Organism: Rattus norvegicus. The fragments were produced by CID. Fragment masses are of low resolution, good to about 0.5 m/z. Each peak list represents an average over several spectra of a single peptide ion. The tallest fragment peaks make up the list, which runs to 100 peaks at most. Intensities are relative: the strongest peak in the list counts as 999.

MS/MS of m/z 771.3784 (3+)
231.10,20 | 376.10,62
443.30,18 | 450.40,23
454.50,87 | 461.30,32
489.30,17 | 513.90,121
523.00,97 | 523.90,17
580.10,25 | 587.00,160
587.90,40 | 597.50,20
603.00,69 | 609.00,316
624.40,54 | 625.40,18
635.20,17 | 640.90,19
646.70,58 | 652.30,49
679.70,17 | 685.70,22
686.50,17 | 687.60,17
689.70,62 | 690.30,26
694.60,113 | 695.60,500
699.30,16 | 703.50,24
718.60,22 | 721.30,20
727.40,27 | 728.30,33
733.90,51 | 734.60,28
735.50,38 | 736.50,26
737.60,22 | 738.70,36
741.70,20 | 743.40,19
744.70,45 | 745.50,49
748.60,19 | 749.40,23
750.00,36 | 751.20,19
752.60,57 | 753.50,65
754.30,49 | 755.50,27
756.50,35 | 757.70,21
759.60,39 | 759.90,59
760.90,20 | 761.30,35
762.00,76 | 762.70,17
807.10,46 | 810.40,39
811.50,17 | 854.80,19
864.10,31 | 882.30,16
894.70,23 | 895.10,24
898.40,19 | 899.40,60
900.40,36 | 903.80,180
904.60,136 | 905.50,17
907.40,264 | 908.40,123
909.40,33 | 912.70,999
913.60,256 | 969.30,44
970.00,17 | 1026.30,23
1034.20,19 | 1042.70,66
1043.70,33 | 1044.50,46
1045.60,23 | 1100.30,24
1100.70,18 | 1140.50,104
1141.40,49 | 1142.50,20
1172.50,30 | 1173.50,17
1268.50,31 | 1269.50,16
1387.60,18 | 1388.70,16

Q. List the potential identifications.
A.
  IDFIPNHTSDKHPWFQSSR, 0.99

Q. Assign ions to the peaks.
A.
376.10: b3
454.50: y7^2+
523.00: y8^2+
587.00: y9^2+
609.00: y15^3+
624.40: y5
625.40: y5 iso1
694.60: b12-H2O^2+
695.60: y17^3+
703.50: b12^2+
807.10: y13^2+
810.40: y6
811.50: y6 iso1
864.10: y14^2+
903.80: y15-H2O^2+ or y15-NH3^2+
907.40: y7
908.40: y7 iso1
912.70: y15^2+
1042.70: y17^2+
1044.50: y8
1045.60: y8 iso1
1140.50: b10
1141.40: b10 iso1
1172.50: y9
1173.50: y9 iso1
1268.50: b11
1269.50: b11 iso1